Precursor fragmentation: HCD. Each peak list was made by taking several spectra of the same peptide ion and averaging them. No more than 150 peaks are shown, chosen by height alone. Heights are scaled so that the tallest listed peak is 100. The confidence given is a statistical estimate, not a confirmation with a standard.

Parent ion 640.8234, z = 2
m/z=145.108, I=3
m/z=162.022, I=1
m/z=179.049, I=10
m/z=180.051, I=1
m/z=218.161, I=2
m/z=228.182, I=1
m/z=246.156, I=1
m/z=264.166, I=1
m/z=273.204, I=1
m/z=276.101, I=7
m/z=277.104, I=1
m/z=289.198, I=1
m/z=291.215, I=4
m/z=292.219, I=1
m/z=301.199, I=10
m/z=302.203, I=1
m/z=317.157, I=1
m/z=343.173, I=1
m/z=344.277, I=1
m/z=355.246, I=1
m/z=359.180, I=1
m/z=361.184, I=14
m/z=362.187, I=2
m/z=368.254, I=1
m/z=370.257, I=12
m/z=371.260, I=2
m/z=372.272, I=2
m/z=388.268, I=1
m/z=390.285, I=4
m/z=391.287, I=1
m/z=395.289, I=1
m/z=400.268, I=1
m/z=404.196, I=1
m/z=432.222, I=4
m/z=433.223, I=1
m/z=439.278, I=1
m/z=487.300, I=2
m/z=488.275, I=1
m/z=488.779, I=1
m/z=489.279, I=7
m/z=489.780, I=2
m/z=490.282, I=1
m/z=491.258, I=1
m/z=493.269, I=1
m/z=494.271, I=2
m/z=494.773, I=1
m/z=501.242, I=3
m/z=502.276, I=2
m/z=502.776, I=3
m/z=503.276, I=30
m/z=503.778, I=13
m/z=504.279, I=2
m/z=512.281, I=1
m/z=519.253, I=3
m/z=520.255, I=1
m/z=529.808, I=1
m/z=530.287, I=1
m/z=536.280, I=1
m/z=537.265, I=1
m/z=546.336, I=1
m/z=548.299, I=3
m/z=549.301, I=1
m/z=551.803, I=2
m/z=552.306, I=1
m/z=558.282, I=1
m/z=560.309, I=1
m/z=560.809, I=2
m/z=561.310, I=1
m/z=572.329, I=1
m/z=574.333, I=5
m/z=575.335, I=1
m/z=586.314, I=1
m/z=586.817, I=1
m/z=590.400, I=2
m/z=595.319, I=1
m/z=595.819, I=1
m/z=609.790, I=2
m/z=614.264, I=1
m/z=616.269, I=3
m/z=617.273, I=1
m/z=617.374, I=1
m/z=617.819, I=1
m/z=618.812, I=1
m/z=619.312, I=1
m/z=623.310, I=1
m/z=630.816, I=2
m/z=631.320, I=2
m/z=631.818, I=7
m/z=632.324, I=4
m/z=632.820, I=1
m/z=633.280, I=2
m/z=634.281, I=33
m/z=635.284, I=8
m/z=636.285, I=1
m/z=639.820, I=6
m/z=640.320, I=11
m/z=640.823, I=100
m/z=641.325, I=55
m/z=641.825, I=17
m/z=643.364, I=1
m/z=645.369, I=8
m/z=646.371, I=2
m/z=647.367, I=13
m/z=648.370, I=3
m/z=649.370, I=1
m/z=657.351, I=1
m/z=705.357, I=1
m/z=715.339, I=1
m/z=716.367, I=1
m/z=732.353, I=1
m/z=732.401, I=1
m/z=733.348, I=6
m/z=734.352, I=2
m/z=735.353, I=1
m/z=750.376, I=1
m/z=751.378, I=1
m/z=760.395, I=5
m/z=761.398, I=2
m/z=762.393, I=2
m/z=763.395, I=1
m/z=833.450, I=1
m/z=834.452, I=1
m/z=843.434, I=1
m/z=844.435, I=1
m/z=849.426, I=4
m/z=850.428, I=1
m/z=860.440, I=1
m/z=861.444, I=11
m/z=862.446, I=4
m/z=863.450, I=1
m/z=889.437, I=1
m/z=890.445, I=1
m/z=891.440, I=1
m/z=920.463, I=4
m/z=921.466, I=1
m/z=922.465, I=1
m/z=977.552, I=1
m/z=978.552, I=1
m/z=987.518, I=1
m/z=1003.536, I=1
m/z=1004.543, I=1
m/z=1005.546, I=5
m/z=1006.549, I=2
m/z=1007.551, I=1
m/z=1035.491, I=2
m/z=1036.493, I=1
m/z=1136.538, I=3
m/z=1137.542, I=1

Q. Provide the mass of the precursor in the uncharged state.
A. With 1.00728 as the proton mass, (m/z − 1.00728) × 2 = 1279.632 Da.

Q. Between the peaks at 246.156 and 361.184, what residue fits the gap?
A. The observed gap, 115.028, agrees with the residue mass of aspartate (D), 115.027.

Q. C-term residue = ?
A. C = cysteine.

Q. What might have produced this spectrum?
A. (itraq4)-TDASDVK(itraq4)PC(cam), probability 99%

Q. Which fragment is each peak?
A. whole tag 145.108 | y1 179.049 | y1 M+1 180.051 | a1 218.161 | b1 246.156 | y2 276.101 | y2 M+1 277.104 | b2-H2O 343.173 | internal VK(itraq4)-CO 344.277 | b2 361.184 | b2 M+1 362.187 | internal K(itraq4)P 370.257 | internal K(itraq4)P M+1 371.260 | internal VK(itraq4) 372.272 | b3 432.222 | b3 M+1 433.223 | internal DVK(itraq4) 487.300 | a4 491.258 | b7-H2O 2+ 494.271 | b7-H2O 2+ M+1 494.773 | b4-H2O 501.242 | b7 2+ 503.276 | b7 2+ M+1 503.778 | b7 2+ M+2 504.279 | b4 519.253 | b4 M+1 520.255 | y3-H2O 530.287 | y3 548.299 | y3 M+1 549.301 | b8 2+ 551.803 | b8 2+ M+1 552.306 | internal SDVK(itraq4) 574.333 | internal SDVK(itraq4) M+1 575.335 | b5-H2O 616.269 | b5-H2O M+1 617.273 | parent-H2O 2+ 631.818 | parent-H2O 2+ M+1 632.324 | parent-H2O 2+ M+2 632.820 | b5 634.281 | b5 M+1 635.284 | b5 M+2 636.285 | parent 2+ 640.823 | parent 2+ M+1 641.325 | parent 2+ M+2 641.825 | y4 647.367 | y4 M+1 648.370 | y4 M+2 649.370 | a6 705.357 | b6-H2O 715.339 | b6 733.348 | b6 M+1 734.352 | b6 M+2 735.353 | y5 762.393 | y5 M+1 763.395 | y6 849.426 | y6 M+1 850.428 | y7 920.463 | y7 M+1 921.466 | y7 M+2 922.465 | a7 977.552 | a7 M+1 978.552 | b7 1005.546 | b7 M+1 1006.549 | b7 M+2 1007.551 | y8 1035.491 | y8 M+1 1036.493

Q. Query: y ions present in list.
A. y1, y2, y3, y4, y5, y6, y7 and y8.

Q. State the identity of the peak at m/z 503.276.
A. The signal at m/z 503.276 corresponds to b7 2+, namely the first 7 residues (TDASDVK), charge 2+.

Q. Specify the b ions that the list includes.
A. b1, b2, b3, b4, b5, b6, b7 and b8.